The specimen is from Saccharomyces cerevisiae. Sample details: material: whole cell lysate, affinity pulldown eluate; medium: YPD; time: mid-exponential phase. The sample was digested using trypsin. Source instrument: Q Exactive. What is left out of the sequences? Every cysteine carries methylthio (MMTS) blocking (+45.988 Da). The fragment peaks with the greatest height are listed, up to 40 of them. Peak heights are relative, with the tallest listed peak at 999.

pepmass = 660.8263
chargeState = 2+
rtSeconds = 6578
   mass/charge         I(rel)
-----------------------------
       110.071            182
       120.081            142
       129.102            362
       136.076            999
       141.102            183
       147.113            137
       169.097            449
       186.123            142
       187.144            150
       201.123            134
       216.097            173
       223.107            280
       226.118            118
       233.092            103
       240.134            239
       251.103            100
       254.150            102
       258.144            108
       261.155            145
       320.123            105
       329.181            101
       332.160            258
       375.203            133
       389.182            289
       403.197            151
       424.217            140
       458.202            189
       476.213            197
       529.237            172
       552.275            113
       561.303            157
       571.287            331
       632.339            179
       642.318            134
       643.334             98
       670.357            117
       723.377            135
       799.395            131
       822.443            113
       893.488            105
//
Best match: YSSALEVFYNK
Match confidence: confident
Next best: none found
Molecular formula: C62H89N13O19 | Calculated mass: 1319.6398 Da | Backbone bonds with an ion: 7 of 10 | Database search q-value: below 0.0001 | Species: Saccharomyces cerevisiae | Measured neutral mass: 1319.638 Da | Residues whose order the peaks leave open: Y1-S2, S3-L5
Annotated peaks: {"imm(F)": 120.081, "y1-H2O": 129.102, "imm(Y)": 136.076, "y1": 147.113, "a2": 223.107, "b2-H2O": 233.092, "b2": 251.103, "y2": 261.155, "b3-H2O": 320.123, "y3": 424.217, "y4": 571.287, "y5": 670.357, "y6": 799.395}